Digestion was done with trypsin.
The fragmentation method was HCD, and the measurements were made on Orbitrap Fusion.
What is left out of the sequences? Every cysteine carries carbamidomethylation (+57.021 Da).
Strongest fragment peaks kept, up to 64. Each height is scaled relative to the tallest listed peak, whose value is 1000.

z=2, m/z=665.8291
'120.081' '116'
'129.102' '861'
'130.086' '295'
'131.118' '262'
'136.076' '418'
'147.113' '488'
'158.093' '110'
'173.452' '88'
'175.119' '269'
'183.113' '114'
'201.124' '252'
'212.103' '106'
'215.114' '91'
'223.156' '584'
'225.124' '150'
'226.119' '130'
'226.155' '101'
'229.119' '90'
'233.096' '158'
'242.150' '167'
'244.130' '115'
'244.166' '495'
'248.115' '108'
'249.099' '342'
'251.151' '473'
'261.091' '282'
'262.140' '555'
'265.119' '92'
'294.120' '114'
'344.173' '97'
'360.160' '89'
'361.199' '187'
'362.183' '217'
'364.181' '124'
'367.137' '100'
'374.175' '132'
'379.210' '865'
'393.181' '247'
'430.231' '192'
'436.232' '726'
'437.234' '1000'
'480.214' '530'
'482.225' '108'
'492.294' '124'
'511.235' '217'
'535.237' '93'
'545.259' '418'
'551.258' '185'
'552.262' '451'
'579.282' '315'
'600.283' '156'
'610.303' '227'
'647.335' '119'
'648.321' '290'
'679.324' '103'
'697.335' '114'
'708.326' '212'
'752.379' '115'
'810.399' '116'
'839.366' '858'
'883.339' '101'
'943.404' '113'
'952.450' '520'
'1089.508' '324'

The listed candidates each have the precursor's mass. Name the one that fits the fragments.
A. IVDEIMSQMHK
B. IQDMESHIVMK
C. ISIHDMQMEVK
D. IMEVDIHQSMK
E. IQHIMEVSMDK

Choice E (IQHIMEVSMDK). Totals of matched b and y ions: 1 for A, 4 for B, 3 for C, 2 for D and 14 for E.

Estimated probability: 0.99
Interpreted peaks: 129.10 is y1-H2O+; 130.09 is y1-NH3+; 147.11 is y1+; 225.12 is b2-NH3+; 242.15 is b2+; 244.13 is y2-H2O+; 262.14 is y2+; 360.16 is int MEV; 361.20 is b3-H2O+; 362.18 is b3-NH3+; 374.18 is int IME; 379.21 is b3+; 393.18 is y3+; 480.21 is y4+; 492.29 is b4+; 511.24 is int HIME; 545.26 is y9++; 579.28 is y5+; 600.28 is y10-H2O++; 708.33 is y6+; 752.38 is b6+; 839.37 is y7+; 952.45 is y8+; 1089.51 is y9+